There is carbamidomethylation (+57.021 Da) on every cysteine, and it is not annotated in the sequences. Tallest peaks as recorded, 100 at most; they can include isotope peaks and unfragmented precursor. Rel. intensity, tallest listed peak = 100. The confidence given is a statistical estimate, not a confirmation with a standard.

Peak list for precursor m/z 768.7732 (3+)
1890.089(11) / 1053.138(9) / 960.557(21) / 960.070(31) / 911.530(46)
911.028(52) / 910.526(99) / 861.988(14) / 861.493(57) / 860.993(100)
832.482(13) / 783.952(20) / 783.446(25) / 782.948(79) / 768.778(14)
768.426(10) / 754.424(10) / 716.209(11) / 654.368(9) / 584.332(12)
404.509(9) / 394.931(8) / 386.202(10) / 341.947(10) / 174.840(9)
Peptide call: LSGQVVGVGSLIPEAIGDRPALR
Est. probability: 90%
Close rivals: none
Modifications: none
Chemical formula: C101H174N30O31
Mass error: +0.7 ppm
Share of listed intensity explained: 86%
Protein: Acetyltransferase (GNAT) family protein (FEAC_22280, A0A0D8FSV2)
Position in protein: 52-74
Species: Ferrimicrobium acidiphilum
Order taken from the database: L1-Q4, S10-L11, I12-R23
Assigned peaks:
mz,ion
860.993,y17++
910.526,y18++
782.948,y15++
861.493,y17++ M+1
911.028,y18++ M+1
911.530,y18++ M+2
960.070,y19++
783.446,y15++ M+1
783.952,y15++ M+2
861.988,y17++ M+2
768.778,precursor+++
832.482,y16++
584.332,b6
754.424,y14++
386.202,b4
654.368,y12++

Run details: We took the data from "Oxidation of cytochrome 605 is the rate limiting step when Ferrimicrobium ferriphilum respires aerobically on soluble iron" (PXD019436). The sample was prepared from Ferrimicrobium acidiphilum DSM 19497. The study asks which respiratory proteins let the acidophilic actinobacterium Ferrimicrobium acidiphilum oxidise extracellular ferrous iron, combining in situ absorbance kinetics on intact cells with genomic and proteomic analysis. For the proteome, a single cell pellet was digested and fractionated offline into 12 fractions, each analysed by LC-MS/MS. The sample: strain: DSM 19497; material: cells. Protein digestion was performed with trypsin. Spectra from Orbitrap Fusion, fragmentation method HCD.